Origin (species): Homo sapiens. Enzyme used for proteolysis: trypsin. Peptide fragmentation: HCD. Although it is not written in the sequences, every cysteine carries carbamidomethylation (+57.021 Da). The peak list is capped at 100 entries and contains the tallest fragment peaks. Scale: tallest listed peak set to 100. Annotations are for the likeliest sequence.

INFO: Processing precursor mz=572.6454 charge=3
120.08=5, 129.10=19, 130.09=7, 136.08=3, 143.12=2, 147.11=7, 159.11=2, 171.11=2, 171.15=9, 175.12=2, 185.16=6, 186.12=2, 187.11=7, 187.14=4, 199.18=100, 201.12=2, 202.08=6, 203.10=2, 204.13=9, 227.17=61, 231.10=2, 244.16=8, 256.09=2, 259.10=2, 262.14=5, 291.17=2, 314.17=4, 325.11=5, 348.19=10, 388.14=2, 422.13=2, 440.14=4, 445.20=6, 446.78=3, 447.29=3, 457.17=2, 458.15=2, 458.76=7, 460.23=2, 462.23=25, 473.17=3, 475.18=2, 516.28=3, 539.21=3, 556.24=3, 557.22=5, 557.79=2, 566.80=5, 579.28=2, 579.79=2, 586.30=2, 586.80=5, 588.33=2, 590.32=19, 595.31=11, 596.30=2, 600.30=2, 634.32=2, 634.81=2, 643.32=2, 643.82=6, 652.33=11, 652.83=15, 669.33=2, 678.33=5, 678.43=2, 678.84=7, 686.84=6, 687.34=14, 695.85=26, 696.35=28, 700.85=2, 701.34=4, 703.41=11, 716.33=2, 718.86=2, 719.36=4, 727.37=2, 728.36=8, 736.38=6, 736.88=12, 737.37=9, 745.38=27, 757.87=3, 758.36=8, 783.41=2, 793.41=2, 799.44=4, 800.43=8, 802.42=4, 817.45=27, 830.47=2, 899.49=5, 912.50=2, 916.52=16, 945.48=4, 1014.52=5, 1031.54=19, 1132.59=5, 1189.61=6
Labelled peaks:
199.18  a2+
227.17  b2+
696.35  y14++ M+1
817.45  y8+
745.38  y15++
695.85  y14++
462.23  y5+
129.10  y1-H2O+
1031.54  y10+
590.32  y6+
916.52  y9+
652.83  y13++ M+1
687.34  y14-NH3++
736.88  y15-NH3++
652.33  y13++
703.41  y7+
595.31  y12++
348.19  y4+
204.13  y2+
147.11  y1+
187.11  y2-NH3+
458.76  y9++
130.09  y1-NH3+
445.20  y5-NH3+
686.84  y14-H2O++
1189.61  y12+
643.82  y13-NH3++
202.08  SN internal
736.38  y15-H2O++
586.80  y12-NH3++
1132.59  y11+
566.80  y11++
1014.52  y10-NH3+
799.44  y8-H2O+
516.28  y10++
793.41  y16-NH3++
186.12  y2-H2O+
259.10  SNG internal
557.79  y11-H2O++
291.17  y3+
388.14  NGTD internal
643.32  y13-H2O++
586.30  y12-H2O++
Likeliest peptide: ILVSNGTDVNLKNGSGK (99%)
PTMs: none; Chemical formula: C72H126N22O26; Calculated monoisotopic mass: 1714.9214 Da; Error: -4.1 ppm; Protein: Fibronectin type 3 and ankyrin repeat domains protein 1 (FANK1, Q8TC84); Protein positions: 162-178; Taxon: Homo sapiens; Observed mass: 1714.914 Da